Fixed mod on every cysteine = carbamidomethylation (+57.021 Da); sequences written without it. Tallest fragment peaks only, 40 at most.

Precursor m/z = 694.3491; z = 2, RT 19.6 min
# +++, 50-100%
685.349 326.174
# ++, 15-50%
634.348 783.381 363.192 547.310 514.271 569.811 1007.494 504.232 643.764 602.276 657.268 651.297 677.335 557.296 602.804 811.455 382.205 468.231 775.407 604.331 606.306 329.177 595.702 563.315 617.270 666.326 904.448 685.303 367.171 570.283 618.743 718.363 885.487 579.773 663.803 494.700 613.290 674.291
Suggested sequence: QQQVEAVELESK, 90%
Modified residues: none | Molecular formula: C58H98N16O23 | Calculated mass: 1386.6991 Da | Cleavages seen: 3 of 11 | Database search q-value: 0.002 | Source protein: Kinectin 1 (Ktn1, A0A8I6A4W2) | Observed mass: 1386.684 Da
Peak annotations: 363.192 y3, 775.407 y7, 904.448 y8, 613.290 b5, 557.296 y10-18^2, 367.171 b3-18, 666.326 b6-18, 685.349 prec-18^2

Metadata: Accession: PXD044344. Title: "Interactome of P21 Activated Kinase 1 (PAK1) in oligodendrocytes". organism=Rattus norvegicus. Sample details: material: primary oligodendrocyte culture cells; treatment: anti-PAK1 immunoprecipitation; time: 4 days in vitro; extract: PAK1 immunoprecipitate, in-gel trypsin digest. Proteolysis: trypsin. Data acquired on timsTOF Pro.